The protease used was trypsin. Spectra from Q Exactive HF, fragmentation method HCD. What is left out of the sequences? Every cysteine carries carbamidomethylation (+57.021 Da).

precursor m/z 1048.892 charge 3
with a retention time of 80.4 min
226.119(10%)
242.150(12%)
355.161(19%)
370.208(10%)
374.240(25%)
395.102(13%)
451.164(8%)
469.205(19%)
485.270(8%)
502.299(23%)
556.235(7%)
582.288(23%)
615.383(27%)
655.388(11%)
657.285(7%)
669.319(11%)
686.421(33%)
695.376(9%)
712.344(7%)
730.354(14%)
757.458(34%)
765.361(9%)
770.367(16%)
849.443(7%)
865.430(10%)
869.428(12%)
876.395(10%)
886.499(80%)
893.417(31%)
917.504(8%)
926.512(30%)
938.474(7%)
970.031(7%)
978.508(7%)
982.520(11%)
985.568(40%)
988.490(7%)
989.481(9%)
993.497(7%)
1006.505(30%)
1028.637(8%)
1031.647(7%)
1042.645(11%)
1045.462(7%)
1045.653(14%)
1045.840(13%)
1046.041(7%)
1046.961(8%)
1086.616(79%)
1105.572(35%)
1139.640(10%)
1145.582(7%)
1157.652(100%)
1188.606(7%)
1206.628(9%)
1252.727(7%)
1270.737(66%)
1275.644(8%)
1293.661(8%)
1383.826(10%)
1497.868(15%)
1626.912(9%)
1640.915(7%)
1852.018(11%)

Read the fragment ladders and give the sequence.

The neutral mass calculated from the precursor m/z 1048.892 and charge 3+ is 3143.654 Da.

y ladder, read from the C-terminal end, beginning with water plus a proton (19.018):
y ion 374.240: +355.222 = a gap, not read here
y ion 502.299: +128.059 = Q
y ion 615.383: +113.084 = L/I
y ion 686.421: +71.038 = A
y ion 757.458: +71.037 = A
y ion 886.499: +129.041 = E
y ion 985.568: +99.069 = V
y ion 1086.616: +101.048 = T
y ion 1157.652: +71.036 = A
y ion 1270.737: +113.085 = L/I
y ion 1383.826: +113.089 = L/I
y ion 1497.868: +114.042 = N
y ion 1626.912: +129.044 = E
y ion 1852.018: +225.106 = a gap consistent with P + Q
MH+ minus the last y ion: 1292.64 = a gap, not read here

b series (read from the N-terminus; start 1.007, a proton):
b2 242.150: +241.143 = a gap consistent with L/I + Q
b3 370.208: +128.058 = Q
b ion 730.354: +360.146 = a gap, not read here
b ion 893.417: +163.063 = Y
b ion 1006.505: +113.088 = L/I
b ion 1105.572: +99.067 = V
b ion 1206.628: +101.056 = T
b ion 1293.661: +87.033 = S

The steps fix [gap 241.143]Q[gap 360.146]YLVTS[gap 225.106]ENLLATVEAALQ[gap 355.222], where a mass stands for residues that they leave open. Each L may be isoleucine.

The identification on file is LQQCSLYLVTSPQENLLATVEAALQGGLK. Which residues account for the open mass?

LQ weighs 241.143, for the gap of 241.143.
C[Carbamidomethyl]SL weighs 360.147, for the gap of 360.146.
PQ weighs 225.111, for the gap of 225.106.
GGLK weighs 355.222, for the gap of 355.222.
The whole peptide comes to 3143.654 Da, against 3143.654 measured.

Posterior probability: 0.99
Annotation:
- 226.119: internal PQ
- 242.150: b2
- 355.161: internal PQE
- 370.208: b3
- 374.240: y4
- 469.205: internal PQEN
- 485.270: y5-NH3
- 502.299: y5
- 582.288: internal PQENL
- 615.383: y6
- 686.421: y7
- 695.376: internal PQENLL
- 712.344: b6-H2O
- 730.354: b6
- 757.458: y8
- 865.430: a7
- 876.395: b7-NH3
- 886.499: y9
- 893.417: b7
- 917.504: y18-H2O++
- 926.512: y18++
- 970.031: y19++
- 978.508: a8
- 985.568: y10
- 988.490: b8-H2O
- 989.481: b8-NH3
- 1006.505: b8
- 1086.616: y11
- 1105.572: b9
- 1139.640: y12-H2O
- 1157.652: y12
- 1188.606: b10-H2O
- 1206.628: b10
- 1252.727: y13-H2O
- 1270.737: y13
- 1275.644: b11-H2O
- 1293.661: b11
- 1383.826: y14
- 1497.868: y15
- 1626.912: y16
- 1852.018: y18